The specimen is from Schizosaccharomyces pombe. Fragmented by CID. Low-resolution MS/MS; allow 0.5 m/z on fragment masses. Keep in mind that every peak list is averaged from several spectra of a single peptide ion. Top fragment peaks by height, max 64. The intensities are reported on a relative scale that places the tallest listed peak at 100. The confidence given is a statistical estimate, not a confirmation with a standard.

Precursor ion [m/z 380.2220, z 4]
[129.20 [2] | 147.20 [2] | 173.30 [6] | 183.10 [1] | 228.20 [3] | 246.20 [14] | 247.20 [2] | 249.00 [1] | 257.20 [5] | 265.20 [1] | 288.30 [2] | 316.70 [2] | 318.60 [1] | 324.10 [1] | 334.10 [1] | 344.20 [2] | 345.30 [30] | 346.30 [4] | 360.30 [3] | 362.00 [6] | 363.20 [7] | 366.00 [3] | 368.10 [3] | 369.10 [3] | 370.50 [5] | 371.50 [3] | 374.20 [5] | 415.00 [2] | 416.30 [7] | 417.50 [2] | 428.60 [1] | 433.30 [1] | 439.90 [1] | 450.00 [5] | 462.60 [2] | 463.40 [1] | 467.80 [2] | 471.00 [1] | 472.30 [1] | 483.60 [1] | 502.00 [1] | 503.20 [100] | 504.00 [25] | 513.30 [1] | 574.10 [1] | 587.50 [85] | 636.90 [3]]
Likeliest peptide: HHLM(+15.99)LLPFPAVVK
Reliability: 0.90
Alternative assignments: nothing close
Mods: oxidation on M4; Bonds covered: 5 of 12; Protein: Inositol-1,4,5-trisphosphate 5-phosphatase 2 (syj2, Q9USQ6)
Peaks accounted for: y1 (147.20), y3^2 (173.30), y2-18 (228.20), y2 (246.20), y3 (345.30), a3 (360.30), y4 (416.30), b8^2 (503.20), b10^2 (587.50), b11^2 (636.90)